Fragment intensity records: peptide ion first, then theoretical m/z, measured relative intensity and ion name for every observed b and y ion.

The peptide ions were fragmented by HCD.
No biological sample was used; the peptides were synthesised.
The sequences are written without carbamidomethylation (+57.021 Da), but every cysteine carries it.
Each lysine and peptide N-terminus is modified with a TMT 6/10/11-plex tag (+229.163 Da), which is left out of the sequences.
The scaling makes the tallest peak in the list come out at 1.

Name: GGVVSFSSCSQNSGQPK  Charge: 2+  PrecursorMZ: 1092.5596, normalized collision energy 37
> 287.192 / 0.050 [b1]
> 344.213 / 0.110 [b2]
> 376.276 / 0.100 [y1]
> 443.282 / 0.320 [b3]
> 473.328 / 1.000 [y2]
> 542.350 / 0.270 [b4]
> 601.387 / 0.050 [y3]
> 629.382 / 0.180 [b5]
> 658.409 / 0.080 [y4]
> 745.441 / 0.080 [y5]
> 776.450 / 0.110 [b6]
> 859.484 / 0.050 [y6]
> 863.482 / 0.100 [b7]
> 950.514 / 0.050 [b8]
> 1074.574 / 0.030 [y8]
> 1110.545 / 0.040 [b9]
> 1439.679 / 0.030 [b12]

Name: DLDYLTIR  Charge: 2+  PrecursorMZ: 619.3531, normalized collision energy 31
> 175.119 / 0.530 [y1]
> 288.203 / 0.050 [y2]
> 345.197 / 0.230 [b1]
> 389.251 / 0.040 [y3]
> 458.281 / 0.060 [b2]
> 502.335 / 0.030 [y4]
> 573.308 / 1.000 [b3]
> 665.398 / 0.970 [y5]
> 736.371 / 0.310 [b4]
> 780.425 / 0.080 [y6]
> 849.456 / 0.320 [b5]
> 893.509 / 0.240 [y7]
> 950.503 / 0.330 [b6]
> 1063.587 / 0.100 [b7]

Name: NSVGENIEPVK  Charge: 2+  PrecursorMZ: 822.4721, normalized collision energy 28
> 344.213 / 0.220 [b1]
> 376.276 / 0.470 [y1]
> 431.245 / 0.160 [b2]
> 475.344 / 0.020 [y2]
> 530.314 / 0.310 [b3]
> 572.397 / 1.000 [y3]
> 587.335 / 0.070 [b4]
> 701.440 / 0.280 [y4]
> 716.378 / 0.180 [b5]
> 830.421 / 0.200 [b6]
> 928.567 / 0.150 [y6]
> 943.505 / 0.250 [b7]
> 1057.609 / 0.030 [y7]
> 1072.547 / 0.620 [b8]
> 1114.631 / 0.180 [y8]
> 1213.699 / 0.070 [y9]
> 1268.668 / 0.140 [b10]
> 1300.731 / 0.080 [y10]

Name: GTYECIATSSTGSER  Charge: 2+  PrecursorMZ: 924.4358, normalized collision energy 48
> 175.119 / 1.000 [y1]
> 287.192 / 0.630 [b1]
> 304.162 / 0.080 [y2]
> 388.239 / 0.680 [b2]
> 391.194 / 0.060 [y3]
> 448.215 / 0.160 [y4]
> 549.263 / 0.080 [y5]
> 551.303 / 0.570 [b3]
> 636.295 / 0.080 [y6]
> 680.345 / 0.830 [b4]
> 723.327 / 0.070 [y7]
> 824.374 / 0.060 [y8]
> 840.376 / 0.610 [b5]
> 895.412 / 0.070 [y9]
> 953.460 / 0.110 [b6]
> 1024.497 / 0.060 [b7]
> 1168.526 / 0.030 [y11]

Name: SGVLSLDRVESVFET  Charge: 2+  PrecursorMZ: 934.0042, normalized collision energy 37
> 120.066 / 0.040 [y1]
> 317.202 / 0.320 [b1]
> 374.224 / 0.380 [b2]
> 396.177 / 0.050 [y3]
> 473.292 / 0.670 [b3]
> 529.314 / 0.330 [b8 2+]
> 578.848 / 0.070 [b9 2+]
> 586.376 / 0.480 [b4]
> 643.369 / 0.550 [b10 2+]
> 673.408 / 0.390 [b5]
> 686.885 / 0.530 [b11 2+]
> 736.420 / 0.500 [b12 2+]
> 786.492 / 0.180 [b6]
> 809.954 / 0.660 [b13 2+]
> 874.475 / 1.000 [b14 2+]
> 901.519 / 0.550 [b7]
> 966.489 / 0.600 [y8]
> 1081.516 / 0.050 [y9]
> 1156.689 / 0.020 [b9]
> 1194.600 / 0.060 [y10]
> 1281.632 / 0.180 [y11]
> 1285.731 / 0.040 [b10]
> 1372.763 / 0.050 [b11]
> 1394.716 / 0.190 [y12]
> 1471.832 / 0.040 [b12]
> 1493.785 / 0.040 [y13]
> 1550.806 / 0.100 [y14]
> 1618.900 / 0.030 [b13]

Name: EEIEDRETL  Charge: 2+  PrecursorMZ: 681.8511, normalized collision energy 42
> 132.102 / 0.170 [y1]
> 359.213 / 0.590 [b1]
> 488.255 / 1.000 [b2]
> 501.259 / 0.560 [b6 2+]
> 518.293 / 0.740 [y4]
> 601.339 / 0.710 [b3]
> 633.320 / 0.480 [y5]
> 730.382 / 0.540 [b4]
> 762.363 / 0.310 [y6]
> 845.409 / 0.560 [b5]
> 875.447 / 0.190 [y7]
> 1004.490 / 0.300 [y8]

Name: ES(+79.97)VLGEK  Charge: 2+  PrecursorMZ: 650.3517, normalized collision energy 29
> 359.213 / 0.590 [b1]
> 376.276 / 0.610 [y1]
> 505.318 / 0.160 [y2]
> 526.211 / 0.400 [b2]
> 562.340 / 1.000 [y3]
> 625.280 / 0.090 [b3]
> 675.424 / 0.830 [y4]
> 738.364 / 0.350 [b4]
> 774.492 / 0.630 [y5]
> 924.428 / 0.150 [b6]
> 941.491 / 0.110 [y6]

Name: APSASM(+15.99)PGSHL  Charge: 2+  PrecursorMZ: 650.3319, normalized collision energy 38
> 269.161 / 1.000 [y2]
> 301.207 / 0.770 [b1]
> 356.193 / 0.160 [y3]
> 408.189 / 0.040 [y8 2+]
> 413.214 / 0.070 [y4]
> 485.292 / 0.100 [b3]
> 510.267 / 0.780 [y5]
> 556.329 / 0.280 [b4]
> 584.785 / 0.130 [b10 2+]
> 643.361 / 0.720 [b5]
> 790.397 / 0.510 [b6]
> 902.404 / 0.050 [y9]
> 944.471 / 0.120 [b8]
> 999.456 / 0.100 [y10]
> 1031.503 / 0.190 [b9]

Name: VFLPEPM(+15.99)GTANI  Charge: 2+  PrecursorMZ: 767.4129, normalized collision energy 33
> 246.145 / 0.090 [y2]
> 317.182 / 0.020 [y3]
> 329.239 / 0.090 [b1]
> 476.307 / 0.160 [b2]
> 589.391 / 0.600 [b3]
> 686.444 / 0.020 [b4]
> 719.339 / 0.100 [y7]
> 815.486 / 1.000 [b5]
> 912.539 / 0.010 [b6]
> 945.435 / 0.010 [y9]
> 1059.575 / 0.060 [b7]
> 1116.596 / 0.020 [b8]
> 1217.644 / 0.020 [b9]
> 1288.681 / 0.020 [b10]

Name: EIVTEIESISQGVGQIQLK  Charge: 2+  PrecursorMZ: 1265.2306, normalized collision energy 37
> 359.213 / 0.830 [b1]
> 376.276 / 0.650 [y1]
> 472.297 / 0.910 [b2]
> 489.360 / 0.430 [y2]
> 571.365 / 0.760 [b3]
> 617.418 / 0.500 [y3]
> 672.413 / 0.400 [b4]
> 730.502 / 0.300 [y4]
> 801.456 / 1.000 [b5]
> 858.561 / 0.050 [y5]
> 914.540 / 0.550 [b6]
> 915.582 / 0.510 [y6]
> 1014.651 / 0.050 [y7]
> 1043.582 / 0.420 [b7]
> 1071.672 / 0.330 [y8]
> 1130.614 / 0.340 [b8]
> 1199.731 / 0.080 [y9]
> 1243.698 / 0.100 [b9]
> 1286.763 / 0.280 [y10]
> 1330.730 / 0.090 [b10]
> 1399.847 / 0.070 [y11]
> 1486.879 / 0.090 [y12]
> 1515.810 / 0.050 [b12]
> 1615.922 / 0.080 [y13]

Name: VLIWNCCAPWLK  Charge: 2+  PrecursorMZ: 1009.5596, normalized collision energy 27
> 329.239 / 0.520 [b1]
> 376.276 / 0.720 [y1]
> 442.323 / 0.650 [b2]
> 489.360 / 0.230 [y2]
> 555.407 / 1.000 [b3]
> 675.439 / 0.060 [y3]
> 732.360 / 0.030 [y9 2+]
> 741.486 / 0.310 [b4]
> 772.492 / 0.890 [y4]
> 843.529 / 0.170 [y5]
> 845.444 / 0.030 [y11 2+]
> 855.529 / 0.220 [b5]
> 1003.560 / 0.140 [y6]
> 1015.560 / 0.100 [b6]
> 1163.590 / 0.160 [y7]
> 1175.590 / 0.110 [b7]
> 1246.627 / 0.330 [b8]
> 1277.633 / 0.220 [y8]
> 1463.713 / 0.310 [y9]
> 1529.760 / 0.050 [b10]
> 1576.797 / 0.100 [y10]
> 1642.844 / 0.060 [b11]
> 1689.881 / 0.070 [y11]